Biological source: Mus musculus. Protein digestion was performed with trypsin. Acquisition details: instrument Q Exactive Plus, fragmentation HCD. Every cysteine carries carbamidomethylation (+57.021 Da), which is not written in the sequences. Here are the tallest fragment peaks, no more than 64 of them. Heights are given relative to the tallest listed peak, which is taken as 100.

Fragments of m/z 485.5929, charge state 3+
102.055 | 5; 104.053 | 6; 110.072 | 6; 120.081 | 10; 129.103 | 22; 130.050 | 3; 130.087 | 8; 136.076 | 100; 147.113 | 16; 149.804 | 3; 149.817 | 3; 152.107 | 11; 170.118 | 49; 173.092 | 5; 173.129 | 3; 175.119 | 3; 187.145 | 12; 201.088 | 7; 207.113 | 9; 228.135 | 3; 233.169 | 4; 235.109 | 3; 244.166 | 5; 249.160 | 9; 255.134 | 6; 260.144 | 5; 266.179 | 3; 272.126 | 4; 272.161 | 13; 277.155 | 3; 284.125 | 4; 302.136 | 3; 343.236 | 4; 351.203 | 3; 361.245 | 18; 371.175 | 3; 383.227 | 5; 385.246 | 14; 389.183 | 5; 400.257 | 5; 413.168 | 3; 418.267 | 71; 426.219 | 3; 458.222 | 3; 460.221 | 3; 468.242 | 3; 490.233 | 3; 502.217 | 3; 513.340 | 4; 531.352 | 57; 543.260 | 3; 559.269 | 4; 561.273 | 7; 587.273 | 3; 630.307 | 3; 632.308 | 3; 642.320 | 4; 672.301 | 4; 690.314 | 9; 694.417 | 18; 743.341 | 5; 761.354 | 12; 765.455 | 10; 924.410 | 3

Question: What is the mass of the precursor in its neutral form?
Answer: It comes to 1453.757 Da, via (m/z − 1.00728) × 3.

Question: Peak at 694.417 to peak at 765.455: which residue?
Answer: The peaks are 71.038 apart, matching alanine (A) with residue mass 71.037.

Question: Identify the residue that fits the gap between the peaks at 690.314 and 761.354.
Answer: The step is 71.040; alanine (A) has residue mass 71.037 and matches it.

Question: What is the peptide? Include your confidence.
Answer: MKETAEAYLGK[hydroxyisobutyryl]K - 90%

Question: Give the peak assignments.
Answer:
| m/z | ion |
|---|---|
| 102.055 | Imm-E |
| 104.053 | Imm-M |
| 129.103 | y_1-H2O |
| 130.087 | y_1-NH3 |
| 136.076 | Imm-Y |
| 147.113 | y_1 |
| 173.092 | internal-TA |
| 201.088 | internal-AE |
| 207.113 | internal-AY-CO |
| 235.109 | internal-AY |
| 244.166 | internal-GK[hydroxyisobutyryl]-CO |
| 249.160 | internal-YL-CO |
| 260.144 | b_2 |
| 266.179 | y_4^2+ |
| 272.126 | internal-AEA |
| 272.161 | internal-GK[hydroxyisobutyryl] |
| 277.155 | internal-YL |
| 284.125 | internal-ETA-H2O |
| 302.136 | internal-ETA |
| 343.236 | y_2-H2O |
| 361.245 | y_2 |
| 371.175 | b_3-H2O |
| 383.227 | y_6^2+ |
| 385.246 | internal-LGK[hydroxyisobutyryl] |
| 389.183 | b_3 |
| 400.257 | y_3-H2O |
| 418.267 | y_3 |
| 490.233 | b_4 |
| 513.340 | y_4-H2O |
| 531.352 | y_4 |
| 543.260 | b_5-H2O |
| 561.273 | b_5 |
| 672.301 | b_6-H2O |
| 690.314 | b_6 |
| 694.417 | y_5 |
| 743.341 | b_7-H2O |
| 761.354 | b_7 |
| 765.455 | y_6 |
| 924.410 | b_8 |

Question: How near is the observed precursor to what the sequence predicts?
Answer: Calculated m/z: 485.5902; error: +5.6 ppm.